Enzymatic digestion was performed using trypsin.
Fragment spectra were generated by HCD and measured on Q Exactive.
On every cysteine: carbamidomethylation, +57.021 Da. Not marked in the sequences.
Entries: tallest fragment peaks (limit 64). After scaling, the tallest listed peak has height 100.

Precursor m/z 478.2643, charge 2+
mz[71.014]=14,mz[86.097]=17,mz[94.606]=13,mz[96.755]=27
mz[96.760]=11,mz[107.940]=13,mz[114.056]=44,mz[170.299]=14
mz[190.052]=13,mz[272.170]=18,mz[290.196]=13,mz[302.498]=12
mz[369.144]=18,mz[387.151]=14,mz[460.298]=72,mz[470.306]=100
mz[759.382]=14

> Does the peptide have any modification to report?
Yes. Present: acetylation on the N-terminus.

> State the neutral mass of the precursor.
The neutral mass is 954.514 Da, from (m/z − 1.00728) × 2.

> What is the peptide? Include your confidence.
1) [Acetyl]-AGDTVVVPR, 0.99

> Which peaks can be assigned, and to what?
b1: 114.056
y2: 272.170
b4-H2O: 369.144
b4: 387.151
y4: 470.306

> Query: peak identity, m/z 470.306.
At m/z 470.306: y4, corresponding to the last 4 residues (VVPR), charge 1+.

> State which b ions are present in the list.
b1 and b4.